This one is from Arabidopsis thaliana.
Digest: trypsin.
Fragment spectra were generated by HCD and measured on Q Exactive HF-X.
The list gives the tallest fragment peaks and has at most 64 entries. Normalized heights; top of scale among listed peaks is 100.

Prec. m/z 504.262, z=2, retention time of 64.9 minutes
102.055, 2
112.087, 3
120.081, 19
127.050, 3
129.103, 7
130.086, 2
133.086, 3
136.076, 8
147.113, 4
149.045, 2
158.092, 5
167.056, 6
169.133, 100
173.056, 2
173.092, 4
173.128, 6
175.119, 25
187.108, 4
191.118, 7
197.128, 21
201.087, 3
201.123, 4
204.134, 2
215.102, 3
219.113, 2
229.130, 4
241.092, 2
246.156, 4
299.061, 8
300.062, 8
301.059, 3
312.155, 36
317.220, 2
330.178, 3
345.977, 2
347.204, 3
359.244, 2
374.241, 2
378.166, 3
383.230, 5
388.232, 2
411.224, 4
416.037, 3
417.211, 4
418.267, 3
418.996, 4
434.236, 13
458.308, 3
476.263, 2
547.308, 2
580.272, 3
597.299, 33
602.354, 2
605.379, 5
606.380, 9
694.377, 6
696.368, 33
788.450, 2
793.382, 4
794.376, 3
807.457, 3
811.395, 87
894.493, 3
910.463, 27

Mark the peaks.
112.087 is imm. R-NH3; 136.076 is imm. Y; 158.092 is y1-NH3; 169.133 is a2; 173.092 is internal TA; 175.119 is y1; 187.108 is internal VD-CO; 197.128 is b2; 215.102 is internal VD; 229.130 is y2-NH3; 246.156 is y2; 312.155 is b3; 330.178 is y3-NH3; 347.204 is y3; 378.166 is internal DVY; 383.230 is a4; 411.224 is b4; 417.211 is y4-NH3; 434.236 is y4; 580.272 is y5-NH3; 597.299 is y5; 696.368 is y6; 793.382 is y7-H2O; 811.395 is y7; 910.463 is y8

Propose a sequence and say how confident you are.
PVDVYSTAR, firm

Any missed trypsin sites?
No site was missed.

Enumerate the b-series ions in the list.
b2, b3 and b4.

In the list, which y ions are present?
y1, y2, y3, y4, y5, y6, y7 and y8.